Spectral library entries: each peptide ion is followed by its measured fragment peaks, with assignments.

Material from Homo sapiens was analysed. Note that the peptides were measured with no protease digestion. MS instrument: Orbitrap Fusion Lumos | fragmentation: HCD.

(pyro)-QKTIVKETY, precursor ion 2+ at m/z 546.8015
<peaks>
m/z 110.071 intensiteit 192;
m/z 120.081 intensiteit 158;
m/z 129.102 intensiteit 1000;
m/z 136.076 intensiteit 413 <Y immonium>;
m/z 165.055 intensiteit 194;
m/z 182.081 intensiteit 717 <y1>;
m/z 186.087 intensiteit 72;
m/z 187.144 intensiteit 141 <internal TI-CO>;
m/z 197.129 intensiteit 61 <internal TI-H2O>;
m/z 201.123 intensiteit 67;
m/z 207.113 intensiteit 81;
m/z 213.087 intensiteit 64;
m/z 215.139 intensiteit 129 <internal TI>;
m/z 222.123 intensiteit 146 <b2-H2O>;
m/z 228.171 intensiteit 191 <internal VK>;
m/z 235.144 intensiteit 119;
m/z 237.123 intensiteit 67;
m/z 240.134 intensiteit 927 <b2>;
m/z 243.134 intensiteit 59;
m/z 258.145 intensiteit 62 <internal KE>;
m/z 279.145 intensiteit 110;
m/z 283.129 intensiteit 308 <y2>;
m/z 305.161 intensiteit 60;
m/z 314.207 intensiteit 61 <internal TIV>;
m/z 323.171 intensiteit 247 <b3-H2O>;
m/z 339.203 intensiteit 172 <internal VKE-H2O>;
m/z 341.182 intensiteit 425 <b3>;
m/z 357.213 intensiteit 103 <internal VKE>;
m/z 359.193 intensiteit 63 <internal KET>;
m/z 394.183 intensiteit 90;
m/z 400.198 intensiteit 408;
m/z 412.166 intensiteit 136;
m/z 426.271 intensiteit 208 <a4>;
m/z 436.256 intensiteit 95 <b4-H2O>;
m/z 440.250 intensiteit 67;
m/z 442.265 intensiteit 83;
m/z 446.157 intensiteit 108;
m/z 454.267 intensiteit 286 <b4>;
m/z 456.266 intensiteit 103 <b8^2>;
m/z 458.262 intensiteit 76 <internal VKET>;
m/z 470.298 intensiteit 68 <internal IVKE>;
m/z 522.256 intensiteit 115 <y4-H2O>;
m/z 523.800 intensiteit 71;
m/z 525.340 intensiteit 172 <a5>;
m/z 529.273 intensiteit 66;
m/z 532.304 intensiteit 89;
m/z 535.323 intensiteit 78 <b5-H2O>;
m/z 537.795 intensiteit 267 <parent-H2O^2>;
m/z 540.267 intensiteit 846 <y4>;
m/z 553.335 intensiteit 322 <b5>;
m/z 571.345 intensiteit 153;
m/z 621.324 intensiteit 111 <y5-H2O>;
m/z 639.336 intensiteit 742 <y5>;
m/z 654.385 intensiteit 60;
m/z 672.393 intensiteit 154;
m/z 752.421 intensiteit 255 <y6>;
m/z 792.463 intensiteit 139 <b7-H2O>;
m/z 810.473 intensiteit 229 <b7>;
m/z 835.458 intensiteit 135 <y7-H2O>;
m/z 853.467 intensiteit 342 <y7>;
m/z 893.511 intensiteit 128 <b8-H2O>;
m/z 907.489 intensiteit 63;
m/z 911.519 intensiteit 324 <b8>;
m/z 929.532 intensiteit 80
</peaks>
Assignment confidence: 0.99

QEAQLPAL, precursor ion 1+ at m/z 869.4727
<peaks>
m/z 116.940 intensiteit 60;
m/z 120.081 intensiteit 107;
m/z 121.847 intensiteit 63;
m/z 129.102 intensiteit 143;
m/z 133.064 intensiteit 213;
m/z 136.076 intensiteit 133;
m/z 137.825 intensiteit 75;
m/z 139.130 intensiteit 80;
m/z 169.097 intensiteit 258 <internal PA>;
m/z 178.219 intensiteit 314;
m/z 191.562 intensiteit 83;
m/z 200.103 intensiteit 628 <internal AQ>;
m/z 240.098 intensiteit 106;
m/z 242.150 intensiteit 132 <internal QL>;
m/z 258.108 intensiteit 449 <b2>;
m/z 284.124 intensiteit 146;
m/z 300.192 intensiteit 742 <y3>;
m/z 311.134 intensiteit 452;
m/z 312.119 intensiteit 288;
m/z 328.162 intensiteit 131;
m/z 329.145 intensiteit 1000 <b3>;
m/z 346.171 intensiteit 97;
m/z 353.182 intensiteit 113;
m/z 366.999 intensiteit 105;
m/z 371.194 intensiteit 192;
m/z 393.179 intensiteit 103;
m/z 413.277 intensiteit 234 <y4>;
m/z 422.168 intensiteit 122;
m/z 439.194 intensiteit 542 <b4-H2O>;
m/z 440.178 intensiteit 445 <b4-NH3>;
m/z 442.230 intensiteit 163 <internal EAQL>;
m/z 457.204 intensiteit 736 <b4>;
m/z 524.283 intensiteit 213;
m/z 525.273 intensiteit 144;
m/z 542.293 intensiteit 306 <a5>;
m/z 552.278 intensiteit 480 <b5-H2O>;
m/z 553.260 intensiteit 449 <b5-NH3>;
m/z 570.289 intensiteit 494 <b5>;
m/z 667.348 intensiteit 118;
m/z 732.884 intensiteit 102;
m/z 798.785 intensiteit 146
</peaks>
Assignment confidence: 0.99

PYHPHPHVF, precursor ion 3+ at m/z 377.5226
<peaks>
m/z 110.071 intensiteit 819 <H immonium>;
m/z 120.081 intensiteit 640 <F immonium>;
m/z 129.102 intensiteit 121;
m/z 132.102 intensiteit 42;
m/z 136.076 intensiteit 143 <Y immonium>;
m/z 162.103 intensiteit 51;
m/z 166.061 intensiteit 263;
m/z 166.086 intensiteit 275 <y1>;
m/z 183.076 intensiteit 39;
m/z 187.144 intensiteit 57;
m/z 191.129 intensiteit 37;
m/z 207.124 intensiteit 704;
m/z 212.103 intensiteit 101;
m/z 221.122 intensiteit 39;
m/z 228.113 intensiteit 59;
m/z 233.128 intensiteit 266 <a2>;
m/z 234.178 intensiteit 50;
m/z 235.119 intensiteit 1000;
m/z 237.135 intensiteit 80;
m/z 249.098 intensiteit 60;
m/z 261.123 intensiteit 69 <b2>;
m/z 265.154 intensiteit 75 <y2>;
m/z 271.582 intensiteit 47;
m/z 273.135 intensiteit 172;
m/z 280.143 intensiteit 111;
m/z 284.103 intensiteit 186;
m/z 289.651 intensiteit 192;
m/z 301.130 intensiteit 381;
m/z 302.653 intensiteit 115;
m/z 303.648 intensiteit 59;
m/z 306.193 intensiteit 41;
m/z 316.651 intensiteit 54 <b5^2>;
m/z 326.172 intensiteit 65;
m/z 329.124 intensiteit 97;
m/z 334.187 intensiteit 134 <internal PHV>;
m/z 336.725 intensiteit 57;
m/z 344.183 intensiteit 52;
m/z 352.198 intensiteit 70;
m/z 354.167 intensiteit 241;
m/z 371.182 intensiteit 84;
m/z 372.177 intensiteit 78 <internal HPH>;
m/z 385.180 intensiteit 42;
m/z 398.182 intensiteit 349 <b3>;
m/z 402.213 intensiteit 99 <y3>;
m/z 419.709 intensiteit 255;
m/z 426.177 intensiteit 48;
m/z 433.706 intensiteit 106 <b7^2>;
m/z 441.236 intensiteit 160;
m/z 459.815 intensiteit 41;
m/z 469.231 intensiteit 160 <internal HPHP>;
m/z 495.236 intensiteit 54 <b4>;
m/z 499.266 intensiteit 264 <y4>;
m/z 535.240 intensiteit 62 <internal YHPH>;
m/z 540.305 intensiteit 52;
m/z 560.284 intensiteit 44;
m/z 568.299 intensiteit 65 <internal PHPHV>;
m/z 578.296 intensiteit 53;
m/z 604.300 intensiteit 93 <a5>;
m/z 606.290 intensiteit 41;
m/z 618.315 intensiteit 58;
m/z 632.294 intensiteit 223 <b5>;
m/z 729.348 intensiteit 53 <b6>;
m/z 733.379 intensiteit 113 <y6>;
m/z 741.357 intensiteit 41
</peaks>
Assignment confidence: 0.99